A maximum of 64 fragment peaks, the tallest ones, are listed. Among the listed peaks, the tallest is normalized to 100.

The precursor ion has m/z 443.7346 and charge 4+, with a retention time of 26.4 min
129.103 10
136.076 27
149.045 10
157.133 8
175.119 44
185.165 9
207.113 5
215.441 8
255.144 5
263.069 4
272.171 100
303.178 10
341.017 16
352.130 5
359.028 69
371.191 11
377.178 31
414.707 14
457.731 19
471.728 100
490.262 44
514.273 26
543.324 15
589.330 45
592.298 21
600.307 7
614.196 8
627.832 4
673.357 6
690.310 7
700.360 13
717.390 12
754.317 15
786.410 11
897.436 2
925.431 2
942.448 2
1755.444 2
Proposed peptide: RRANENSNIQVLSDR
P(correct): 99%
Chemical formula: C70H122N28O26
Precursor mass error: +0.4 ppm
Bonds covered: 8 of 14
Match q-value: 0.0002
From protein: Pre-mRNA 3'-end-processing factor FIP1 (Fip1l1, Q9D824)
Protein's organism: Mus musculus
Identified fragments: [(175.119, "y1"), (371.191, "b6++"), (377.178, "y3"), (414.707, "b7++"), (471.728, "b8++"), (490.262, "y4"), (589.330, "y5"), (592.298, "b10++"), (700.360, "y6-NH3"), (717.390, "y6"), (925.431, "b8-NH3"), (942.448, "b8")]

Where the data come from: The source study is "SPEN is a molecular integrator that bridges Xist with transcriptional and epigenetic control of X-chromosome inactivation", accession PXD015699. The sample was sourced from Mus musculus. Experimental condition: material: nuclear extract; extract: GFP-trap immunoprecipitate. Proteins were digested with trypsin. Run on Q Exactive HF-X, fragmented with HCD.